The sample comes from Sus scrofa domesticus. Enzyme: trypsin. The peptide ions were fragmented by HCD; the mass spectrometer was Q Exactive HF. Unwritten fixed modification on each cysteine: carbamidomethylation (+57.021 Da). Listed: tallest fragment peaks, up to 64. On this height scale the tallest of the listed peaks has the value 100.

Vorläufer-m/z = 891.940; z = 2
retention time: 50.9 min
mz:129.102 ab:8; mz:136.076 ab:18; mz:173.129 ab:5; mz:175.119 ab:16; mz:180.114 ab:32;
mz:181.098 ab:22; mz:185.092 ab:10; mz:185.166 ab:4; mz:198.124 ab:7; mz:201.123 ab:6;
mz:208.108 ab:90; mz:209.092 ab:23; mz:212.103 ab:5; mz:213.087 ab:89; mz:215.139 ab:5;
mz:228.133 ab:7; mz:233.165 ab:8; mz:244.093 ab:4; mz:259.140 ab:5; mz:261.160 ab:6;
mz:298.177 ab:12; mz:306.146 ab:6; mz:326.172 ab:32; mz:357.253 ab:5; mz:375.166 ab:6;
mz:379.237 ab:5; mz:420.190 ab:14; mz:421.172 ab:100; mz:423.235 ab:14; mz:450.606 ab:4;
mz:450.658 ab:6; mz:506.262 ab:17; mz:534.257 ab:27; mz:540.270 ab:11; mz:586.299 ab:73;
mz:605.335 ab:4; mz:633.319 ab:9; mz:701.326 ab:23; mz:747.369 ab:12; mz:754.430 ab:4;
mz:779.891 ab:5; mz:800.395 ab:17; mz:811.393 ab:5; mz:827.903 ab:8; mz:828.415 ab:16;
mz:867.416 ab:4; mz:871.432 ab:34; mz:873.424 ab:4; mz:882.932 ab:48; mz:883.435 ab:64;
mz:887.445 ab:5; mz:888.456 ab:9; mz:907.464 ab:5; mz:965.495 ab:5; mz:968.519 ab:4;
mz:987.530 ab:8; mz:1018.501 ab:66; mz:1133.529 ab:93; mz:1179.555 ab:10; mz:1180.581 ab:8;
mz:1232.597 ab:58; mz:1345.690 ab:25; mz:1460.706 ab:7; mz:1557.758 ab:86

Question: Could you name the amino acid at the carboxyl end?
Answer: Arginine, i.e. R.

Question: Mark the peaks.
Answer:
175.119  y1 +R
423.235  y3 +FT
586.299  y4 +Y
701.326  y5 +D
800.395  y6 +V
871.432  y7 +A
1018.501  y8 +F
1133.529  y9 +D
1232.597  y10 +V
1345.690  y11 +L
1460.706  y12 +D
1557.758  y13 +P
827.903  y14++ +P
259.140  y2-NH3
208.108  b2-H2O
209.092  b2-NH3
306.146  b3-NH3
420.190  b4-H2O
421.172  b4-NH3
534.257  b5-NH3
633.319  b6-NH3
747.369  b7-H2O
198.124  a2
882.932  p-H2O++
185.092  PD-CO internal
213.087  PD internal
326.172  PDL internal
540.270  PDLVD internal
136.076  imm. Y
883.435  p-H2O++ isotope

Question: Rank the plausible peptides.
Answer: QPPDLVDFAVDYFTR
Estimated probability: 99%

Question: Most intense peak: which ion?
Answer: The signal at m/z 421.172 is annotated b4-NH3: the first 4 residues (QPPD), charge 1+ after loss of ammonia.

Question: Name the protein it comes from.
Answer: cAMP-dependent protein kinase type II-alpha regulatory subunit (PRKAR2A, C1PIG4), residues 25 to 39 (other genes whose proteins hold it: 1).

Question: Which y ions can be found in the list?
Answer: y1, y3, y4, y5, y6, y7, y8, y9, y10, y11, y12, y13 and y14.